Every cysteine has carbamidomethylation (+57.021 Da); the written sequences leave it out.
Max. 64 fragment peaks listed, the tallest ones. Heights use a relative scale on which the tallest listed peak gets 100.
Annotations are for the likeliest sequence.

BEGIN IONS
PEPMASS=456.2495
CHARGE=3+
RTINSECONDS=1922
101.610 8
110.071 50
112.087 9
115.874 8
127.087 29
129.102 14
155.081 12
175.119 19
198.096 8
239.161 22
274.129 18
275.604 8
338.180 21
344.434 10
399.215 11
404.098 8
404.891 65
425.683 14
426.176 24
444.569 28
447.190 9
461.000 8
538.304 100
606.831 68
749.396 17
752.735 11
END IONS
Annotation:
175.119,y1
338.180,y2
749.396,y6
538.304,y9++
606.831,y10++
404.891,y10+++
155.081,b2
274.129,b3-H2O
127.087,a2
110.071,H immonium
112.087,R-NH3 immonium
Sequence: GPHGLRPGKEYR
Match probability: 90%
Elemental formula: C60H95N21O16
Precursor error: +0.1 ppm
Explained intensity: 69%
Bond coverage: 5 of 11
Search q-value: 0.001
Neutral mass: 1365.727 Da

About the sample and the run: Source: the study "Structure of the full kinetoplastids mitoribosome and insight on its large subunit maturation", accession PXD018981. Organisms in this study: Leishmania tarentolae and Trypanosoma cruzi cruzi. Protease for the digest: trypsin. The data come from Q Exactive.